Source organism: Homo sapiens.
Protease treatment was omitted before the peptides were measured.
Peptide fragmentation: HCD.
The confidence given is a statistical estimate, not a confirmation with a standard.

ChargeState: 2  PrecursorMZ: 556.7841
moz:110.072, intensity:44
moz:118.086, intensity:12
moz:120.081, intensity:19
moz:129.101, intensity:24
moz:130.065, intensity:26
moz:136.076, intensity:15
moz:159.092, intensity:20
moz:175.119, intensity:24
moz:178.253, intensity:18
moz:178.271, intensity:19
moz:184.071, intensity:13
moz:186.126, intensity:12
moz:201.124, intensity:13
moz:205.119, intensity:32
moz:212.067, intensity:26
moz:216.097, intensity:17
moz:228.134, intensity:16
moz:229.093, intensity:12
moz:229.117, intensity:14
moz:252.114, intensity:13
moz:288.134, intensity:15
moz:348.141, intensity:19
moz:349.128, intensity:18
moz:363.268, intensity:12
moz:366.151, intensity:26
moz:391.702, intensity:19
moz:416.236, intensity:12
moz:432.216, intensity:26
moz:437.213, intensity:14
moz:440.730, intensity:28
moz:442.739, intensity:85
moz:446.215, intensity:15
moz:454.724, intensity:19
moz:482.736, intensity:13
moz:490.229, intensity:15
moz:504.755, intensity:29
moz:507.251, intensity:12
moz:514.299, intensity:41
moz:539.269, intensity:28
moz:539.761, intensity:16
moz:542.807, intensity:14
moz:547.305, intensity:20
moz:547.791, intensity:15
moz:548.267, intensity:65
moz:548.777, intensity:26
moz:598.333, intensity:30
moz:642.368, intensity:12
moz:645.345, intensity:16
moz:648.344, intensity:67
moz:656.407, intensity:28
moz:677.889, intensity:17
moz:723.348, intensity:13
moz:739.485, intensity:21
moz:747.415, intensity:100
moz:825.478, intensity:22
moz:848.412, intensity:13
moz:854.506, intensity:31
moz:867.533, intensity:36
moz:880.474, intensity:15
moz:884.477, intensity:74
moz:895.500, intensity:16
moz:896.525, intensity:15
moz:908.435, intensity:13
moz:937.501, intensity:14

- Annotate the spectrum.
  {"118.086": "y1+ +V", "205.119": "y2+ +S", "648.344": "y5+ +RTW", "747.415": "y6+ +V", "884.477": "y7+ +H", "442.739": "y7++", "229.093": "b2+ +NN", "366.151": "b3+ +H", "908.435": "b7+", "454.724": "b7++", "212.067": "b2-NH3+", "348.141": "b3-H2O+", "349.128": "b3-NH3+", "446.215": "b7-NH3++", "548.267": "precursor-NH3++", "288.134": "int. TW", "110.072": "Imm-H", "159.092": "Imm-W"}

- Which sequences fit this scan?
  - NNHVRTWSV	near certain

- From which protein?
  SH3KBP1-binding protein 1 (SHKBP1, Q8TBC3), residues 450 to 458.

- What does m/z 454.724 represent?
  The peak at m/z 454.724 is assigned to b7++, which represents the first 7 residues (NNHVRTW), charge 2+.

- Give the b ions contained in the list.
  b2, b3 and b7.

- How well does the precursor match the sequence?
  Theoretical m/z = 556.7834, thus error = +1.2 ppm.